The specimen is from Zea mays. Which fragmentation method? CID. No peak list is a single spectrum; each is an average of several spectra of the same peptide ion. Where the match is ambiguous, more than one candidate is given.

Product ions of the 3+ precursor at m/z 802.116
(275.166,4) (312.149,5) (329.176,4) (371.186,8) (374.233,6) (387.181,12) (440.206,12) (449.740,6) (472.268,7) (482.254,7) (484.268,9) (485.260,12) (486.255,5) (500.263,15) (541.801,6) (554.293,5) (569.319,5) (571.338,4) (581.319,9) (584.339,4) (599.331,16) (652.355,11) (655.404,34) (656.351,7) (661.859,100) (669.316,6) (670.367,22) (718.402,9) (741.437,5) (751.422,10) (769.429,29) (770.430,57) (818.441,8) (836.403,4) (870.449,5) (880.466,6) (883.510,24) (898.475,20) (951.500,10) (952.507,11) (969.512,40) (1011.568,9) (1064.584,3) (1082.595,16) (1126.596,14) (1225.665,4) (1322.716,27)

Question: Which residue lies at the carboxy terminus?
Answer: Residue: lysine (K).

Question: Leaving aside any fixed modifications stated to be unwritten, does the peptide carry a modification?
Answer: Modifications to report: none.

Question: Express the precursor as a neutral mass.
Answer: The value is 2403.326 Da, the product of (m/z − 1.00728) and 3.

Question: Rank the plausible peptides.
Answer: SIADIVAVEAIPVDQIDPALVQK
Reliability: almost certain

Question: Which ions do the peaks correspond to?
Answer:
275.17 → y2
312.15 → int PVD
371.19 → int AVEA
374.23 → y3
387.18 → b4
440.21 → int PVDQ
472.27 → a5
482.25 → b5-H2O
500.26 → b5
571.34 → a6
581.32 → b6-H2O
599.33 → b6
652.36 → b7-H2O
655.40 → y6
661.86 → y12++
670.37 → b7
718.40 → y13++
741.44 → a8
751.42 → b8-H2O
769.43 → b8
770.43 → y7
818.44 → y15++
880.47 → b9-H2O
883.51 → y8
898.48 → b9
951.50 → b10-H2O
952.51 → b10-H2O iso1
969.51 → b10
1011.57 → y9
1064.58 → b11-H2O
1082.60 → b11
1126.60 → y10
1225.67 → y11
1322.72 → y12